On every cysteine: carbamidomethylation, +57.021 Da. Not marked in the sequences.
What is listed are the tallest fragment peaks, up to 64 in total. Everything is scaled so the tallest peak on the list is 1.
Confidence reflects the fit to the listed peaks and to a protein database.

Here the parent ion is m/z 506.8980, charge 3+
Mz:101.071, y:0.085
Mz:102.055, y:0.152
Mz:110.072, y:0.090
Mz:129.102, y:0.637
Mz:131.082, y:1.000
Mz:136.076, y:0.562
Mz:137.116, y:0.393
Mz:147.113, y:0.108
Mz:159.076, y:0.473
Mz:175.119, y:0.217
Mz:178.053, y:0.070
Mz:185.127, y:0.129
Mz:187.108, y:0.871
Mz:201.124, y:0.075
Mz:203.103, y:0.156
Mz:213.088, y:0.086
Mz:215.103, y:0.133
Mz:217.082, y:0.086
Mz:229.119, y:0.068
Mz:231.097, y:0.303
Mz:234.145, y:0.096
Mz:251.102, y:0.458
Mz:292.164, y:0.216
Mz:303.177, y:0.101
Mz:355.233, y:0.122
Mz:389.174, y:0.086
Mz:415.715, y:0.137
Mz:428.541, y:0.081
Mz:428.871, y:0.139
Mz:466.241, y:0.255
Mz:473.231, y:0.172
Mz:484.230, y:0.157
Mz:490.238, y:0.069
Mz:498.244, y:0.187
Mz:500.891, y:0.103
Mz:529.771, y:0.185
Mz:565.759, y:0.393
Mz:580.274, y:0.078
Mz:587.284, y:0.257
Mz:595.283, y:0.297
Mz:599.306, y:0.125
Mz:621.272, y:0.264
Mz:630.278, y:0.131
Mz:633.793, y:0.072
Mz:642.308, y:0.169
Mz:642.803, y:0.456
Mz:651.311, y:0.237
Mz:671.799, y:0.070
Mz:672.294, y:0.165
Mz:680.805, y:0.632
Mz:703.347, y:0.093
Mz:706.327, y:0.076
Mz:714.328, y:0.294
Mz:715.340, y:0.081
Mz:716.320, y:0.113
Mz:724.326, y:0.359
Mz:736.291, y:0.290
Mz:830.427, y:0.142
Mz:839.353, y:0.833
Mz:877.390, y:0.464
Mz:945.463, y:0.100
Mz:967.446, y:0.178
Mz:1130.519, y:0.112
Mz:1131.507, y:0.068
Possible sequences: {"SATEYKN(deam)EEYQR": "99%"}
PTMs: deamidation on N7
Bond coverage: 11 of 11
From protein: YTH domain-containing protein 1 (YTHDC1, Q96MU7)
Location: 91-102
Organism: Homo sapiens
Order not shown by the fragments: none
Assigned peaks: imm(Q) 101.07; imm(E) 102.06; a2 131.08; imm(Y) 136.08; b2 159.08; y1 175.12; internal TE-CO 203.10; internal TE-H2O 213.09; internal TE 231.10; internal YK 292.16; y2 303.18; y3 466.24; y7++ 484.23; parent-H2O+++ 500.89; y8++ 565.76; y4 595.28; y9-H2O++ 621.27; y9++ 630.28; y10-H2O++ 671.80; y10-NH3++ 672.29; y10++ 680.81; y11++ 716.32; y5 724.33; y6 839.35; y7 967.45; y8 1130.52

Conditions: Source organism: Homo sapiens. Experimental condition: material: FFPE prostate tissue; extract: whole cell protein extract; method: super-SILAC spike-in, SAX fractionation, Q Exactive. Proteins were subjected to digestion with trypsin. Fragmentation: HCD.